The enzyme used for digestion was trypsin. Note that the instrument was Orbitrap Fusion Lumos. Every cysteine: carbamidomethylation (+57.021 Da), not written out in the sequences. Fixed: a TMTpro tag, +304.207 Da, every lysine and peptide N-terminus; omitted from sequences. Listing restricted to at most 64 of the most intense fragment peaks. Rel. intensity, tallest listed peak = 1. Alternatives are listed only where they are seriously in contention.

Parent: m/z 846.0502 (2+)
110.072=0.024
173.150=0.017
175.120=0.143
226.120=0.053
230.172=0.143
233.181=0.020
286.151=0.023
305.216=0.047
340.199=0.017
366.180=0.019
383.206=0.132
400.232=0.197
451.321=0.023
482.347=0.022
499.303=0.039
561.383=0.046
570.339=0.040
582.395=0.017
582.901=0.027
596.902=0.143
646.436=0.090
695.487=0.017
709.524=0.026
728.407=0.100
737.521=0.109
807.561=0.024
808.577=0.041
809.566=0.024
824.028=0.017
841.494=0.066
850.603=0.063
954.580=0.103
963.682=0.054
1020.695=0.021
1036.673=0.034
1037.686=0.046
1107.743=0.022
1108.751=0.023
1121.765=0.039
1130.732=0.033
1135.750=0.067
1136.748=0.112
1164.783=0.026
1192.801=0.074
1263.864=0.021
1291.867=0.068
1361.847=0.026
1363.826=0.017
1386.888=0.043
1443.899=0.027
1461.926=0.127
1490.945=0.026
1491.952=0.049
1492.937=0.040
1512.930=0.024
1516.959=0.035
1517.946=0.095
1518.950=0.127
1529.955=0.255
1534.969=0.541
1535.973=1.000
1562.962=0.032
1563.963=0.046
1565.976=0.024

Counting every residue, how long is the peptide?
The peptide is 10 residues long.

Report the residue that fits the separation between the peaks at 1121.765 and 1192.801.
A gap of 71.036 fits alanine (A), residue mass 71.037.

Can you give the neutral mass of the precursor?
1690.086 Da, which is the difference m/z − 1.00728 multiplied by 2.

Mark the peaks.
175.120: y(1), 286.151: y(2)-NH3, 305.216: cleaved tag, 383.206: y(3)-NH3, 400.232: y(3), 499.303: y(4), 561.383: b(5)++, 570.339: y(5), 596.902: b(6)++, 646.436: b(7)++, 709.524: a(1), 728.407: y(7), 737.521: b(1), 841.494: y(8), 850.603: b(2), 954.580: y(9), 963.682: b(3), 1121.765: b(5), 1192.801: b(6), 1263.864: a(7), 1291.867: b(7)

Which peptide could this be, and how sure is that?
KLIGTAVPQR, very strong

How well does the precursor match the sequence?
The theoretical value, m/z 846.0448, yields a relative error of +6.4 ppm.

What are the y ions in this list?
y1, y3, y4, y5, y7, y8 and y9.

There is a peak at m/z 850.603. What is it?
m/z 850.603 is labelled b(2), which refers to the first 2 residues (KL), charge 1+.

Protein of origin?
Microtubule-associated protein RP/EB family member 3 (Mapre3, Q6PER3), residues 151 to 160.